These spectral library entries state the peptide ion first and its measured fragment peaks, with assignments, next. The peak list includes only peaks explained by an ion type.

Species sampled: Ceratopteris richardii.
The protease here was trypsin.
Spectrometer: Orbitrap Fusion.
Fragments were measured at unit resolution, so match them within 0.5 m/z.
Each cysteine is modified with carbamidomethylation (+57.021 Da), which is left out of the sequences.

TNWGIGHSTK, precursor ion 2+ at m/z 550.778
```text
- m_z=248.37 int=0.07 annotation=y2
- m_z=441.20 int=0.06 annotation=b4-H2O
- m_z=443.37 int=0.54 annotation=y8^2
- m_z=541.91 int=1.00 annotation=precursor-H2O^2
- m_z=642.28 int=0.06 annotation=y6
- m_z=699.36 int=0.24 annotation=y7
- m_z=700.39 int=0.10 annotation=y7 13C
- m_z=766.35 int=0.07 annotation=b7
- m_z=885.72 int=0.29 annotation=y8
- m_z=886.60 int=0.10 annotation=y8 13C
- m_z=954.59 int=0.07 annotation=b9
```
Est. probability: 99%

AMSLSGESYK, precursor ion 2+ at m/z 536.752
```text
- m_z=203.10 int=0.13 annotation=b2
- m_z=272.17 int=0.07 annotation=b3-H2O
- m_z=385.23 int=0.10 annotation=b4-H2O
- m_z=426.76 int=0.07 annotation=y8-H2O^2
- m_z=435.68 int=0.14 annotation=y8^2
- m_z=490.20 int=0.10 annotation=b5
- m_z=501.27 int=0.19 annotation=y9^2
- m_z=526.34 int=0.12 annotation=y4
- m_z=527.60 int=1.00 annotation=precursor-H2O^2
- m_z=583.26 int=0.20 annotation=y5
- m_z=670.31 int=0.25 annotation=y6
- m_z=783.45 int=0.12 annotation=y7
- m_z=870.37 int=0.90 annotation=y8
- m_z=871.49 int=0.23 annotation=y8 13C
```
Est. probability: 99%

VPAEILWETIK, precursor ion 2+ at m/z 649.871
```text
- m_z=490.31 int=0.12 annotation=y4
- m_z=600.58 int=1.00 annotation=y10^2
- m_z=623.34 int=0.12 annotation=b6
- m_z=641.16 int=0.58 annotation=precursor-H2O^2
- m_z=676.38 int=0.25 annotation=y5
- m_z=789.40 int=0.30 annotation=y6
- m_z=902.55 int=0.18 annotation=y7
- m_z=903.53 int=0.11 annotation=y7 13C
- m_z=1031.66 int=0.13 annotation=y8
- m_z=1102.68 int=0.16 annotation=y9
```
Est. probability: 99%

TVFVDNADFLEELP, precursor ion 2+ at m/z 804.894
```text
- m_z=562.16 int=0.04 annotation=b5
- m_z=747.53 int=1.00 annotation=y6
- m_z=748.37 int=0.20 annotation=y6 13C
- m_z=795.54 int=0.10 annotation=precursor-H2O^2
- m_z=845.32 int=0.04 annotation=b8-NH3
- m_z=1009.45 int=0.04 annotation=b9
- m_z=1104.57 int=0.06 annotation=b10-H2O
- m_z=1122.55 int=0.07 annotation=b10
- m_z=1251.70 int=0.10 annotation=b11
- m_z=1363.58 int=0.04 annotation=b12-NH3
- m_z=1380.72 int=0.40 annotation=b12
- m_z=1475.73 int=0.05 annotation=b13-H2O
- m_z=1476.65 int=0.12 annotation=b13-NH3
- m_z=1493.68 int=0.31 annotation=b13
- m_z=1494.70 int=0.35 annotation=b13 13C
```
Est. probability: 99%